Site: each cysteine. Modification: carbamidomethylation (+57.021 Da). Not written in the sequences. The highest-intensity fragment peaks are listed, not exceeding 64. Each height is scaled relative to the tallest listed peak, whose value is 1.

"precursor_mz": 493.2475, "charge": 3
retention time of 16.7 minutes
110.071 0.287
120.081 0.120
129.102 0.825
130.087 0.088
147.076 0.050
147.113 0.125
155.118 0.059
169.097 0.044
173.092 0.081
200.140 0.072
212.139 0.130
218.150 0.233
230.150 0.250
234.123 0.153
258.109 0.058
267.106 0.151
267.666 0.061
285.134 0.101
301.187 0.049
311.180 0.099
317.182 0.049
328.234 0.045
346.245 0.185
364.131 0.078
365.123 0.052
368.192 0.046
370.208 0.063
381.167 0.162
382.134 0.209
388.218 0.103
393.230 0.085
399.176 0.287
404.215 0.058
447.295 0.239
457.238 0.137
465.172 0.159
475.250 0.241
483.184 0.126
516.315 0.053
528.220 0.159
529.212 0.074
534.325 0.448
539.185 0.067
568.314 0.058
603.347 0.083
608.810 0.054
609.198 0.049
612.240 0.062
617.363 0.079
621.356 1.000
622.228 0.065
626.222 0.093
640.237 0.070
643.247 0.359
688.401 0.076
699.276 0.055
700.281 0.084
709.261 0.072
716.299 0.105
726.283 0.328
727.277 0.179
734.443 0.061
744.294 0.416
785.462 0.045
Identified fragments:
147.113  y1 +K
218.150  y2 +A
346.245  y3 +K
447.295  y4 +T
534.325  y5 +S
267.666  y5²⁺
621.356  y6 +S
311.180  y6²⁺
734.443  y7 +L
608.810  y11²⁺
399.176  b3 +NFH
528.220  b4 +E
643.247  b5 +D
744.294  b6 +T
129.102  y1-H2O
130.087  y1-NH3
200.140  y2-H2O
328.234  y3-H2O
516.315  y5-H2O
603.347  y6-H2O
381.167  b3-H2O
626.222  b5-NH3
726.283  b6-H2O
234.123  a2
716.299  a6
212.139  internal TK-H2O
230.150  internal TK
267.106  internal HE
285.134  internal FH
301.187  internal TKA
317.182  internal STK
382.134  internal HED
388.218  internal STKA
404.215  internal SSTK
483.184  internal HEDT
110.071  imm H
120.081  imm F
Sequences that fit:
1) NFHEDTLSSTKAK (firm, 99%)
Modified residues: none
Elemental formula: C63H100N18O23
Theoretical neutral mass: 1476.7209 Da
Precursor mass error: -0.1 ppm
Explained intensity: 77%

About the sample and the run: Conditions of this sample: run type: standard. Fragmentation technique: HCD. These are synthetic peptides, not a digest.